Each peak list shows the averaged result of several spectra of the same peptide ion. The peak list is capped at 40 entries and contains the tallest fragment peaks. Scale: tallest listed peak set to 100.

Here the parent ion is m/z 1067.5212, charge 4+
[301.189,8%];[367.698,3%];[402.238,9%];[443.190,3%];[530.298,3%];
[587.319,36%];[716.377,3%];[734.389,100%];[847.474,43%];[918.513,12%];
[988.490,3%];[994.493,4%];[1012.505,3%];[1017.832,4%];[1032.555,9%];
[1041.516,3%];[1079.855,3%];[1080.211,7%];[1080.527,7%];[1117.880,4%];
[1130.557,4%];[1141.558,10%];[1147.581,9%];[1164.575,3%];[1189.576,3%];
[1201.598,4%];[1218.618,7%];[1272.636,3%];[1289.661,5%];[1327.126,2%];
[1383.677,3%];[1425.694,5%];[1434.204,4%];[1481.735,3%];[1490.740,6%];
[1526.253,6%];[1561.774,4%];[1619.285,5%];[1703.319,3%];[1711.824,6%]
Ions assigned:
301.189,y3 +GPK
402.238,y4 +T
530.298,y5 +Q
587.319,y6 +G
734.389,y7 +F
367.698,y7++
847.474,y8 +I
918.513,y9 +A
1032.555,y10 +N
1147.581,y11 +D
1218.618,y12 +A
1289.661,y13 +A
716.377,y7-H2O
1130.557,y11-NH3
1201.598,y12-NH3
1272.636,y13-NH3
Candidates: {"C[Pyro-carbamidomethyl]PKPVVAMVAGYSIGGGHVLHMMC[Carbamidomethyl]DLTIAADNAIFGQTGPK": "90%"}
Modifications: cyclised carbamidomethylation on C1 and carbamidomethylation on C24 | Calculated monoisotopic mass: 4266.0557 Da | Bonds covered: 11 of 40 | Protein: 1,4-dihydroxy-2-naphthoyl-CoA synthase (menB, P0ABU0) | Residues: 118-158

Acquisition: In terms of species, the sample is from Escherichia coli. Tandem mass spectra were obtained by HCD.